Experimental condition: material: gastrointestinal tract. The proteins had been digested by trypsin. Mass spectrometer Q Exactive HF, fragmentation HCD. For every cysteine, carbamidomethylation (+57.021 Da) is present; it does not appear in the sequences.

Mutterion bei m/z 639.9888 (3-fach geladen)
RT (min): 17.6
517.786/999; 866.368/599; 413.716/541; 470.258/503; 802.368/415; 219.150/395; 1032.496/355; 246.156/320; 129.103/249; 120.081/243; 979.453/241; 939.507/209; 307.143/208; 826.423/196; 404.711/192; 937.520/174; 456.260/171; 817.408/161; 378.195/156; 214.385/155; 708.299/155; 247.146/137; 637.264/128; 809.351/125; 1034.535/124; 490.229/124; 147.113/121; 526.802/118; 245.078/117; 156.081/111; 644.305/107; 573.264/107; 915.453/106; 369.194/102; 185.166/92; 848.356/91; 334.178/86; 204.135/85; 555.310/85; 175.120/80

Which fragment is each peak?
175.120: y1 | 246.156: y2 | 490.229: y4 | 637.264: y5 | 708.299: y6 | 809.351: y7 | 866.368: y8 | 979.453: y9 | 378.195: b6++ | 826.423: b7 | 413.716: b7++ | 939.507: b8 | 470.258: b8++ | 526.802: b9++ | 555.310: b10++ | 573.264: y5-CH4SO | 644.305: y6-CH4SO | 802.368: y8-CH4SO | 848.356: y8-H2O | 915.453: y9-CH4SO | 369.194: b6-H2O++ | 404.711: b7-H2O++ | 245.078: internal ED

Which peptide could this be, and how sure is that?
KLM[Oxidation]HQTALLGTAM[Oxidation]EDAR, 99%

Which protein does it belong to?
thioredoxin-disulfide reductase (NADPH) (txnrd3, A0A8M1PCD1), residues 171 to 187.

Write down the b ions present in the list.
b6, b7, b8, b9 and b10.

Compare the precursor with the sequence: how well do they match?
theoretical_mz=639.9889; error=-0.1 ppm.